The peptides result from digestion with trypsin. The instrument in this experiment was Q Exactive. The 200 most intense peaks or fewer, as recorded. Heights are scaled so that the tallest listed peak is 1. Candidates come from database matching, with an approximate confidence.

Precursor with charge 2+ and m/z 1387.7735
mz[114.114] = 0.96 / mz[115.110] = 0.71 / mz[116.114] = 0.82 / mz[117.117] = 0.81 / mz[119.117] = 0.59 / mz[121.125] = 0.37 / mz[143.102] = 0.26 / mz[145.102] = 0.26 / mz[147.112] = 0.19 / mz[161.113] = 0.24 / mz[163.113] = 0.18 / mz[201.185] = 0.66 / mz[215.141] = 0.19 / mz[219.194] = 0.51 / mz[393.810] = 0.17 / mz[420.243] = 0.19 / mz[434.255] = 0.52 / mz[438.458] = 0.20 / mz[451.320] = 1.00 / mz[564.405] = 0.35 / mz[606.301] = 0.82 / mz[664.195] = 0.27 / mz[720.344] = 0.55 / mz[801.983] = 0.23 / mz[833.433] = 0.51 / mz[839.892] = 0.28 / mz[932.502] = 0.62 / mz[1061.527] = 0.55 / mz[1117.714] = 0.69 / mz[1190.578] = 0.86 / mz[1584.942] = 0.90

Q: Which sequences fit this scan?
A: [iTRAQ8plex]-EGDNIVEEPAADIPTLLELK[iTRAQ8plex] (confidence 99%)

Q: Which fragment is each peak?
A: 114.114 = tag reporter; 115.110 = tag reporter; 116.114 = tag reporter; 117.117 = tag reporter; 119.117 = tag reporter; 215.141 = int TL; 434.255 = b1; 451.320 = y1; 564.405 = y2; 606.301 = b3; 720.344 = b4; 833.433 = b5; 932.502 = b6; 1061.527 = b7; 1117.714 = y7; 1190.578 = b8; 1584.942 = y12

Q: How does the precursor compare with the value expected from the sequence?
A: From the calculated m/z, 1387.7678, an error of +4.1 ppm follows.

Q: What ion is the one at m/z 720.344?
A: m/z: 720.344 | Ion: b4 | Description: the first 4 residues (EGDN), charge 1+